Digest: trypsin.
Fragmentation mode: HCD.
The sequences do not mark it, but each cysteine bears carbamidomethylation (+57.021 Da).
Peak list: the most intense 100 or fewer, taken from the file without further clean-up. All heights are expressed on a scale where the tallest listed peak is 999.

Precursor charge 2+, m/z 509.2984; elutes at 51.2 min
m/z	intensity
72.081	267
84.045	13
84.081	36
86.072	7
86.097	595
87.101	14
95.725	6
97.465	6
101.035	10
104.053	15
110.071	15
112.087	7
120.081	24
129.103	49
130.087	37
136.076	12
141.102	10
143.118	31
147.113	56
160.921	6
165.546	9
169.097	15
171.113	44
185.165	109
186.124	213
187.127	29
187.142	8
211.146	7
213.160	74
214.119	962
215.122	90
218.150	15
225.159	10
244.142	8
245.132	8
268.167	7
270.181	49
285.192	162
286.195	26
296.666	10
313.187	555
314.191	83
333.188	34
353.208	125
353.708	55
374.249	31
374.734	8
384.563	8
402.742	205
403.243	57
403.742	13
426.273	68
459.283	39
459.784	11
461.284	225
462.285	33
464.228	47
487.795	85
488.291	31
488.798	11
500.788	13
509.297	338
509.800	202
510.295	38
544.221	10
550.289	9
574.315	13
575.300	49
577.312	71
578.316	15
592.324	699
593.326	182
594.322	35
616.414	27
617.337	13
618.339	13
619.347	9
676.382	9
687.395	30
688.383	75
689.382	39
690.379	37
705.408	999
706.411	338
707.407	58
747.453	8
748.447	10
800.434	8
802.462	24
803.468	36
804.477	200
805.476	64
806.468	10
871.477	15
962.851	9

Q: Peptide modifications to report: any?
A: Yes, this peptide has carbamylation on the N-terminus.

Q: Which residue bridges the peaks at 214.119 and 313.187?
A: The difference is 99.068, which corresponds to valine (V), residue mass 99.068.

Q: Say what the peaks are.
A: 705.41 -> y6+, 214.12 -> b2+, 592.32 -> y5+, 86.10 -> imm(L/I), 313.19 -> b3+, 509.30 -> parent++, 706.41 -> y6+ isotope, 72.08 -> imm(V), 461.28 -> y4+, 186.12 -> a2+, 402.74 -> y7++, 509.80 -> parent++ isotope, 804.48 -> y7+, 593.33 -> y5+ isotope, 285.19 -> a3+, 353.21 -> y6++, 185.17 -> internal LV-CO, 215.12 -> b2+ isotope, 314.19 -> b3+ isotope, 688.38 -> y6-NH3+, 213.16 -> internal LV, 426.27 -> b4+, 805.48 -> y7+ isotope, 403.24 -> y7++ isotope, 147.11 -> y1+, 353.71 -> y6++ isotope, 129.10 -> y1-H2O+, 575.30 -> y5-NH3+, 459.28 -> y8++, 689.38 -> y6-NH3+ isotope, 130.09 -> y1-NH3+, 84.08 -> imm(K-NH3), 462.29 -> y4+ isotope, 374.25 -> y3+, 687.40 -> y6-H2O+, 187.13 -> a2+ isotope, 286.20 -> a3+ isotope, 871.48 -> b8+, 218.15 -> y2+, 104.05 -> imm(M), 87.10 -> imm(L/I) isotope, 574.32 -> y5-H2O+, 500.79 -> parent-NH3++, 403.74 -> y7++ 2nd isotope, 459.78 -> y8++ isotope, 101.04 -> b1+, 296.67 -> y5++, 244.14 -> internal SR, 245.13 -> internal LM, 112.09 -> imm(R-NH3)

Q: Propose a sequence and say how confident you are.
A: [+43.0058]-GLVLMSRAK
Confidence: 99%
Alternatives: none close